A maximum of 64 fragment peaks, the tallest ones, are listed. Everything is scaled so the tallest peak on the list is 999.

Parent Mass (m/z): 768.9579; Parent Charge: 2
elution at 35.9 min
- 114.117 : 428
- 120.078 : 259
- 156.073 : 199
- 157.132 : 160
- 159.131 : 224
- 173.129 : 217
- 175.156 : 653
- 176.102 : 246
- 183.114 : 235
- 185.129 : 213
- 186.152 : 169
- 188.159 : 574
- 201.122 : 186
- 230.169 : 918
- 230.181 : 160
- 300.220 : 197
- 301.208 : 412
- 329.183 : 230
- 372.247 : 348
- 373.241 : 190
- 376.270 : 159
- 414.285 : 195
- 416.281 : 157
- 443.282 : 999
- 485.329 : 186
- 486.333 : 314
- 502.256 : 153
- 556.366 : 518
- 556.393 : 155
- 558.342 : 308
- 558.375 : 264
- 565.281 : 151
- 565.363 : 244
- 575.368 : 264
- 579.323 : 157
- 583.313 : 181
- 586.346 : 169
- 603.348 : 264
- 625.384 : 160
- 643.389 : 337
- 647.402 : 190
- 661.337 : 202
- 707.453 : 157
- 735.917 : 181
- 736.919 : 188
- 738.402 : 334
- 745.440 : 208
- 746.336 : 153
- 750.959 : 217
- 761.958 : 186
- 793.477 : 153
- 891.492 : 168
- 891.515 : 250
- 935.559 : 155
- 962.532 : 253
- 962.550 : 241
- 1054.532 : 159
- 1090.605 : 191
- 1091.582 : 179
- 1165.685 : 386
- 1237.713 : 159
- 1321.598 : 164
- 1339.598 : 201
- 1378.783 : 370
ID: [TMT6plex]-AAALSTFAQAK[TMT6plex] (99%)
PTMs: a TMT 6/10/11-plex tag on the N-terminus and a TMT 6/10/11-plex tag on K11
Mass error: -4.2 ppm
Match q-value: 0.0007
Observed mass: 1535.901 Da
Residues the ladder does not order: none
Peak annotations:
120.078 → immonium F
230.169 → intact tag
301.208 → b1
372.247 → b2
376.270 → y1
443.282 → b3
556.366 → b4
558.342 → y3-NH3
575.368 → y3
625.384 → b5-H2O
643.389 → b5
793.477 → y5
891.515 → b7
962.550 → b8
1090.605 → b9
1165.685 → y9

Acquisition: Protein cleavage by trypsin.